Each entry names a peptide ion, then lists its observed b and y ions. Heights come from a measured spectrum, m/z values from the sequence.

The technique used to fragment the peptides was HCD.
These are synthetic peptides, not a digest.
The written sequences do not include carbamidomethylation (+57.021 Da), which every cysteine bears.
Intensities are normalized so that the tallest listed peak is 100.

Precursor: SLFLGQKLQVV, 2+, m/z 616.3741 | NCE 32
118.09	16	y1+
201.12	100	b2+
217.15	39	y2+
345.21	4	y3+
348.19	98	b3+
387.73	2	b7++
458.30	3	y4+
461.28	10	b4+
508.30	4	b9++
518.30	2	b5+
586.39	18	y5+
646.36	8	b6+
714.45	8	y6+
771.47	77	y7+
774.45	11	b7+
884.56	38	y8+
887.53	33	b8+
1015.59	52	b9+
1031.62	18	y9+
1114.66	4	b10+

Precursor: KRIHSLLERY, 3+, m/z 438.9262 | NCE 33
182.08	5	y1+
268.18	51	b4++
285.20	6	b2+
290.66	2	y4++
311.69	19	b5++
338.18	14	y2+
368.23	11	b6++
398.29	2	b3+
424.78	3	b7++
459.25	2	y7++
467.22	35	y3+
489.30	2	b8++
535.35	17	b4+
580.31	100	y4+
593.84	7	y9++
622.38	5	b5+
693.39	35	y5+
735.46	3	b6+
780.43	40	y6+

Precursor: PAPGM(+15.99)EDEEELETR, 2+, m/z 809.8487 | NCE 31
169.10	10	b2+
175.12	4	y1+
276.17	14	y2+
405.21	5	y3+
518.29	6	y4+
647.34	4	y5+
648.77	2	y10++
725.80	100	y12++
761.32	9	y13++
776.38	5	y6+
905.42	9	y7+
1020.45	9	y8+
1149.49	8	y9+
1353.55	7	y11+
1450.60	8	y12+

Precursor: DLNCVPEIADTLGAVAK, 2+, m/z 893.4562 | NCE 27
147.11	1	y1+
218.15	2	y2+
229.12	6	b2+
317.22	1	y3+
343.16	9	b3+
388.26	1	y4+
445.28	3	y5+
503.19	15	b4+
558.36	1	y6+
592.83	4	y12++
602.26	7	b5+
642.36	1	y13++
659.41	3	y7+
774.44	3	y8+
779.40	1	y15++
845.47	8	y9+
958.56	3	y10+
1087.60	2	y11+
1184.65	100	y12+
1283.72	6	y13+
1443.75	2	y14+
1557.79	1	y15+

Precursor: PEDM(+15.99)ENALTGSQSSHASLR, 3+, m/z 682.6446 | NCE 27
175.12	47	y1+
227.10	92	b2+
292.17	27	y5++
342.13	37	b3+
375.24	42	y3+
379.20	29	y7++
446.27	53	y4+
486.75	36	y9++
489.16	26	b4+
515.26	68	y10++
565.78	91	y11++
583.33	32	y5+
618.21	25	b5+
622.32	67	y12++
657.84	24	y13++
670.36	80	y6+
714.86	37	y14++
732.25	27	b6+
757.40	86	y7+
779.38	55	y15++
803.29	84	b7+
836.35	40	b16++
852.90	28	y16++
885.45	30	y8+
910.42	100	y17++
916.37	40	b8+
1029.51	74	y10+
1130.55	82	y11+

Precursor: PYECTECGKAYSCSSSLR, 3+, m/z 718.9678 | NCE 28
175.12	7	y1+
261.12	23	b2+
390.17	16	b3+
462.27	4	y4+
549.30	8	y5+
550.20	3	b4+
579.78	5	y10++
598.74	12	b10++
608.29	4	y11++
651.24	2	b5+
680.27	4	b11++
688.31	23	y12++
709.33	20	y6+
752.83	10	y13++
780.29	5	b6+
796.36	30	y7+
803.35	21	y14++
883.37	47	y15++
947.89	100	y16++
959.43	35	y8+
1029.42	68	y17++
1030.46	32	y9+
1158.56	4	y10+
1215.58	6	y11+
1375.61	3	y12+

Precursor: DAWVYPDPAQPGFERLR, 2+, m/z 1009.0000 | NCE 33
175.12	5	y1+
187.07	1	b2+
288.20	1	y2+
373.15	18	b3+
444.30	3	y3+
472.22	6	b4+
501.78	2	y8++
537.30	1	y9++
585.82	100	y10++
635.28	1	b5+
691.86	2	y12++
773.39	1	y13++
822.93	1	y14++
874.49	6	y7+
915.97	1	y15++
951.49	6	y16++
1170.64	11	y10+
1382.72	4	y12+
1545.78	1	y13+

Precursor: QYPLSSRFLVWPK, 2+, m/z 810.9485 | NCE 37
147.11	34	y1+
244.17	100	y2+
292.13	8	b2+
389.18	4	b3+
430.24	14	y3+
502.27	5	b4+
665.39	10	y11++
832.43	5	b7+
1092.58	9	b9+
1119.63	12	y9+
1191.65	22	b10+
1232.71	5	y10+
1329.77	52	y11+
1377.73	9	b11+

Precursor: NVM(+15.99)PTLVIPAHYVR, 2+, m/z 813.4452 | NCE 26
175.12	2	y1+
214.12	14	b2+
274.19	1	y2+
361.15	36	b3+
437.25	2	y3+
534.32	1	y9++
559.25	1	b5+
574.31	3	y4+
584.85	1	y10++
633.37	19	y11++
645.35	1	y5+
672.34	4	b6+
706.89	41	y12++
742.40	40	y6+
756.42	2	y13++
771.41	7	b7+
855.48	23	y7+
884.49	5	b8+
954.55	24	y8+
1067.64	8	y9+
1168.68	5	y10+
1189.64	1	b11+
1265.74	100	y11+
1412.77	3	y12+

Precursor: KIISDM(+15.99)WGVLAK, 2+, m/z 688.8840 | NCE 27
147.11	22	y1+
218.15	37	y2+
242.19	24	b2+
331.23	27	y3+
355.27	27	b3+
430.30	3	y4+
442.30	4	b4+
474.24	5	b8++
487.32	11	y5+
511.75	1	y9++
523.77	7	b9++
557.33	14	b5+
568.29	8	y10++
580.31	3	b10++
615.83	2	b11++
624.84	5	y11++
673.40	9	y6+
704.36	2	b6+
820.44	17	y7+
890.44	5	b7+
935.47	16	y8+
947.47	8	b8+
1022.50	65	y9+
1046.53	30	b9+
1135.58	100	y10+
1159.62	18	b10+
1230.66	15	b11+
1248.67	32	y11+

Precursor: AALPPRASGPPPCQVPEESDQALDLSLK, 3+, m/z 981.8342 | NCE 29
143.08	8	b2+
147.11	4	y1+
256.17	17	b3+
260.20	4	y2+
347.23	9	y3+
353.22	4	b4+
411.24	2	b9++
459.76	16	b10++
508.29	20	b11++
556.81	6	b12++
575.34	12	y5+
606.37	2	b6+
609.81	4	y11++
636.83	5	b13++
677.41	1	b7+
688.42	8	y6+
700.86	19	b14++
722.86	69	y13++
750.39	26	b15++
759.46	9	y7+
764.44	6	b8+
772.40	6	y14++
821.46	28	b9+
887.52	9	y8+
918.52	15	b10+
1002.55	4	y9+
1013.49	4	y18++
1015.57	3	b11+
1062.02	3	y19++
1089.58	12	y10+
1128.54	1	b22++
1218.62	12	y11+
1272.65	7	b13+
1296.14	2	y24++
1344.67	7	y25++
1347.66	6	y12+
1400.71	6	b14+
1444.72	100	y13+
1499.78	25	b15+
1543.79	6	y14+
1928.93	1	y17+